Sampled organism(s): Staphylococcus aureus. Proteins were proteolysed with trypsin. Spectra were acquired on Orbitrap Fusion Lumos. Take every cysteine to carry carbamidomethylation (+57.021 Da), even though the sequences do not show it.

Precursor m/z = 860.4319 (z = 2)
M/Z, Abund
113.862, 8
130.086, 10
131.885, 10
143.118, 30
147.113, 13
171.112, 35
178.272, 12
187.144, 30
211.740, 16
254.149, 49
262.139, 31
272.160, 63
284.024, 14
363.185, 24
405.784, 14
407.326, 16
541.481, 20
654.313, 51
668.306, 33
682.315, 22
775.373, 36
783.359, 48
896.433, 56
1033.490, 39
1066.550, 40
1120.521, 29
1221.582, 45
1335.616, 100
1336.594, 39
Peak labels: 130.086 y1-NH3, 143.118 a2, 147.113 y1, 171.112 b2, 254.149 b3-H2O, 262.139 y2, 272.160 b3, 363.185 y3, 654.313 y5, 668.306 y11++, 775.373 y13++, 783.359 y6, 896.433 y7, 1033.490 y8, 1066.550 b10, 1120.521 y9, 1221.582 y10, 1335.616 y11
Candidates:
1. GITINTSHIEYQTDK [0.99]
PTMs: none
Elemental formula: C74H118N20O27
Monoisotopic mass: 1718.8475 Da
Intensity explained: 79%
Backbone bonds with an ion: 12 of 14
Protein match: Elongation factor Tu (tuf, P64028)
Location: 60-74
Protein's organism: Staphylococcus aureus
Order taken from the database: G1-I2, Y11-Q12